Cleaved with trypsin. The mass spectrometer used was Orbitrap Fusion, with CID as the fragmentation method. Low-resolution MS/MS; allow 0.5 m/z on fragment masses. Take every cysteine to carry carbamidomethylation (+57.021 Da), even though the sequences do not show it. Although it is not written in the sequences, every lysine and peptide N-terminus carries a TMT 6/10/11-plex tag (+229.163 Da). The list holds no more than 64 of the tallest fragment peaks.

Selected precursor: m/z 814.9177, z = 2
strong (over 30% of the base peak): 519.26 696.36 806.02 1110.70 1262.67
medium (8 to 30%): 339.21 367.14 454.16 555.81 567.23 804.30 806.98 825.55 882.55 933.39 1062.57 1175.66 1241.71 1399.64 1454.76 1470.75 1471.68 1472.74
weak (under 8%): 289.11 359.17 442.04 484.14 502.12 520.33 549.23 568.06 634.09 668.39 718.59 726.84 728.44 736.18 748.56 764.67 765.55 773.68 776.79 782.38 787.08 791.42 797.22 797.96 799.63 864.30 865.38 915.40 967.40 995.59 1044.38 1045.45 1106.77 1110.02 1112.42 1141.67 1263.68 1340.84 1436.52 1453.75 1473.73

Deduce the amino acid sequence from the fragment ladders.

The precursor ion (m/z 814.9177, charge 2+) has a neutral mass of 1627.821 Da.

The y ladder begins at 19.018 (water plus a proton) and is read from the C-terminus:
y2 289.11: +270.09 = possibly N + R (order not shown)
y4 519.26: +230.15 = possibly D + D, or E + T, or M + V (order not shown)
y? 804.30: +285.04 = possibly E + R, or V + W (order not shown)
y? 933.39: +129.09 = E
y? 1062.57: +129.18 = E
y? 1175.66: +113.09 = L/I
y? 1262.67: +87.01 = S
What is left from the last y ion to MH+: 366.16 = H with the terminal +229.16

b-ion series, N-terminus onward, starting at 1.007 (a proton):
b1 367.14: +366.13 = H with the terminal +229.16
b2 454.16: +87.02 = S
b3 567.23: +113.07 = L/I
b4 696.36: +129.13 = E
b5 825.55: +129.19 = E
b6 882.55: +57.00 = G
b7 995.59: +113.04 = L/I
b8 1110.70: +115.11 = D
b9 1241.71: +131.01 = M
b10 1340.84: +99.13 = V
b11 1454.76: +113.92 = N
Beyond the last b ion, up to the whole peptide (MH+, less water): 156.06 = R

The sequence assigned to this spectrum is HSLEEGLDMVNR, and its computed mass is 1627.819 Da. The steps do not tell L from I, so the letters chosen there are not shown by the ladders.

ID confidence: 99%
Peak assignments: 1110.70 [b8] | 519.26 [y4] | 1262.67 [y11] | 806.02 [p-H2O²⁺] | 696.36 [b4] | 804.30 [y7] | 933.39 [y8] | 825.55 [b5] | 555.81 [b8²⁺] | 1175.66 [y10] | 1062.57 [y9] | 1454.76 [b11] | 367.14 [b1] | 454.16 [b2] | 567.23 [b3] | 339.21 [a1] | 1241.71 [b9] | 882.55 [b6] | 995.59 [b7] | 1263.68 [y11 13C] | 1340.84 [b10] | 668.39 [a4] | 915.40 [y8-H2O] | 289.11 [y2] | 520.33 [y4 13C] | 1044.38 [y9-H2O] | 568.06 [b3 13C]